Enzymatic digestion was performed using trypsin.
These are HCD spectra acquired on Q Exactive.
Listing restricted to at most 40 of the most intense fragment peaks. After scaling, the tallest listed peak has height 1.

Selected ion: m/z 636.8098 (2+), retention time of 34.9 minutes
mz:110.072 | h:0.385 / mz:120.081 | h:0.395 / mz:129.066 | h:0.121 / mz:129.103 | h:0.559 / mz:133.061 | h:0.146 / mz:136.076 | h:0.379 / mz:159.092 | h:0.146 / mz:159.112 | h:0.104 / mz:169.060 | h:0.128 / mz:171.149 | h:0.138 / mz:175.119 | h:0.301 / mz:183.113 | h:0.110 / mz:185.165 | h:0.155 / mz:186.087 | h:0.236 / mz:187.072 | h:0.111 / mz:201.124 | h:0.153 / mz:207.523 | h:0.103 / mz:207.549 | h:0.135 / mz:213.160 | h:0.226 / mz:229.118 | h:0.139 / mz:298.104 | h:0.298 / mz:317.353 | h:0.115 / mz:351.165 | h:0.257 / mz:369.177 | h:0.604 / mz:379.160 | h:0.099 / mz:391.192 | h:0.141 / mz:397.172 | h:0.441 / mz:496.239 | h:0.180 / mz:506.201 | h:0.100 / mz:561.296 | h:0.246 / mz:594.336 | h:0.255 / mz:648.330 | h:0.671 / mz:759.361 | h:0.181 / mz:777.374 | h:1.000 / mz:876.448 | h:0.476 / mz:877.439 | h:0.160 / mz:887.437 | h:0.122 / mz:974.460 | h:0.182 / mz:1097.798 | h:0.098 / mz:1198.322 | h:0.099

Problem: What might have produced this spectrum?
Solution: (-17.03)-QGEVVESGLTDR
Assignment confidence: confident, 99%
Competing matches: none

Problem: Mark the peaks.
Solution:
m/z 169.060: b2
m/z 175.119: y1
m/z 187.072: internal GE
m/z 201.124: internal EV-CO
m/z 229.118: internal EV
m/z 298.104: b3
m/z 369.177: a4
m/z 379.160: b4-H2O
m/z 391.192: y3
m/z 397.172: b4
m/z 496.239: b5
m/z 561.296: y5
m/z 648.330: y6
m/z 759.361: y7-H2O
m/z 777.374: y7
m/z 876.448: y8

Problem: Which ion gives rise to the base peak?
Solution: At m/z 777.374: y7, corresponding to the last 7 residues (ESGLTDR), charge 1+.

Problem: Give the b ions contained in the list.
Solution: b2, b3, b4 and b5.